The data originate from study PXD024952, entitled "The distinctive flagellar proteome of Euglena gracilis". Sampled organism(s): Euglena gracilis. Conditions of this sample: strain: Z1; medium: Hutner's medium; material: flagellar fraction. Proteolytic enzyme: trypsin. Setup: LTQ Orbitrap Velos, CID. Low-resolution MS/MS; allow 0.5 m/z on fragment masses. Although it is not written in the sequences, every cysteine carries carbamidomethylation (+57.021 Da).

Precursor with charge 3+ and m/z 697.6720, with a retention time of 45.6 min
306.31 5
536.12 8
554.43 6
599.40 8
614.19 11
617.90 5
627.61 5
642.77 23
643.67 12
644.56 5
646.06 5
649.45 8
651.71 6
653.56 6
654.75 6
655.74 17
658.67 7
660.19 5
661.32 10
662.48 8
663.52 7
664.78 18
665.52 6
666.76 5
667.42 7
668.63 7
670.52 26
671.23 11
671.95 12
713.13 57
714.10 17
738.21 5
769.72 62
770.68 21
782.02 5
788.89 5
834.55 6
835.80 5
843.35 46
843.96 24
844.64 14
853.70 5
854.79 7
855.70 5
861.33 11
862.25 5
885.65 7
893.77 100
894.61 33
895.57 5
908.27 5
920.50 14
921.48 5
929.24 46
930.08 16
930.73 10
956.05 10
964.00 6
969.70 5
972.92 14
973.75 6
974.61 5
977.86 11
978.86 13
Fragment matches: y12^2 713.13 | y13^2 769.72 | y14^2 843.35 | y15^2 893.77 | y16^2 929.24 | y17^2 972.92 | b3 306.31 | b6 667.42
Match: M[Oxidation]SATFIGNNTAIQEM[Oxidation]FKR
Est. probability: 0.90
Close rivals: none found
PTMs: oxidation on M1 and oxidation on M15 | Backbone bonds with an ion: 6 of 17 | Residues the ladder does not order: G7-R18